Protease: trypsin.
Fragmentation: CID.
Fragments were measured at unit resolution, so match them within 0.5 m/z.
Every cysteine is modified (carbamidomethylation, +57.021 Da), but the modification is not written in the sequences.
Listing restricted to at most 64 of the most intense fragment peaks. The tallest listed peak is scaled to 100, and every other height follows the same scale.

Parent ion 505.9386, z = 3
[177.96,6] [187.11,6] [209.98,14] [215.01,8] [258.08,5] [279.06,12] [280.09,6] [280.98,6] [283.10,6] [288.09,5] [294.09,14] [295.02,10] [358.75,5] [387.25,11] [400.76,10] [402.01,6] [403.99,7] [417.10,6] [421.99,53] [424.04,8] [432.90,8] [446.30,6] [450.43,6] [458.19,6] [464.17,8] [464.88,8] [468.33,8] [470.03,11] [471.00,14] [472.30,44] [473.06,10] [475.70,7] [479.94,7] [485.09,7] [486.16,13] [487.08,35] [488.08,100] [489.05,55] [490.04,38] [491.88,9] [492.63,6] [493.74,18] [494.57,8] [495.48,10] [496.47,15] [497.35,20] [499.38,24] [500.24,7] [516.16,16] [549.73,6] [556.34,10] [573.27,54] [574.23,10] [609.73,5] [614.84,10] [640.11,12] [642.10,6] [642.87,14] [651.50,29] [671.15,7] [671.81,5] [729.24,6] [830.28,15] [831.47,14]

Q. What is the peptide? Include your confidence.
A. TIVDSAENLGEVLR, probability 99%

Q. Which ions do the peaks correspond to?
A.
187.11 a2
215.01 b2
288.09 y2
358.75 b7^2+
387.25 y3
400.76 y7^2+
472.30 b9^2+
491.88 b10-H2O^2+ or y9-H2O^2+
516.16 b5 or y4
573.27 y5
574.23 y5 iso1
614.84 b12^2+
651.50 y12^2+
830.28 b8

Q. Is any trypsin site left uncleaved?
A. It has none.

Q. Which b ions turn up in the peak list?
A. b2, b7, b8, b9 and b12.

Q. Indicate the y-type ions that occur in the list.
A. y2, y3, y5, y7 and y12.

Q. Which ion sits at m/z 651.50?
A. At m/z 651.50 the ion is y12^2+, which denotes the last 12 residues (VDSAENLGEVLR), charge 2+.